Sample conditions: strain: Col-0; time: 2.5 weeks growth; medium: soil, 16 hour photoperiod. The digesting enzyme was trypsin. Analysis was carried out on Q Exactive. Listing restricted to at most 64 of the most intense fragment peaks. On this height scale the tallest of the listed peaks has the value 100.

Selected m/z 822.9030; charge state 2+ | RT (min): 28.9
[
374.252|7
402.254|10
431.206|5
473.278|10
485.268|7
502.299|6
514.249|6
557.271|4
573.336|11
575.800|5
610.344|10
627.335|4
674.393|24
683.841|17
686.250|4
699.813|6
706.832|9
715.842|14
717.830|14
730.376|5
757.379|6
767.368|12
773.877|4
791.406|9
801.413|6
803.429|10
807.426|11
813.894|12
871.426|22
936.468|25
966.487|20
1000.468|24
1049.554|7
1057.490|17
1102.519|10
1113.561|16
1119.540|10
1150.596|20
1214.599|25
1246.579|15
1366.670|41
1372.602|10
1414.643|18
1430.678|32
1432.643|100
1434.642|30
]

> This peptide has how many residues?
14 residues.

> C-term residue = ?
R, that is, arginine.

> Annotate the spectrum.
402.25 (y3); 473.28 (y4); 514.25 (b5-H2O); 557.27 (y9 2+); 610.34 (y5); 627.34 (b6-H2O); 683.84 (y12-CH4SO 2+); 706.83 (y12-H2O 2+); 715.84 (y12 2+); 757.38 (y6); 807.43 (y7-CH4SO); 813.89 (p-H2O 2+); 871.43 (y7); 936.47 (y8-CH4SO); 1000.47 (y8); 1049.55 (y9-CH4SO); 1113.56 (y9); 1150.60 (y10-CH4SO); 1214.60 (y10); 1366.67 (y12-CH4SO); 1430.68 (y12)

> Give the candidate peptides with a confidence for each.
1) TLSETLENM[+15.9949]HALNR	0.90

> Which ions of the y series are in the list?
y3, y4, y5, y6, y7, y8, y9, y10 and y12.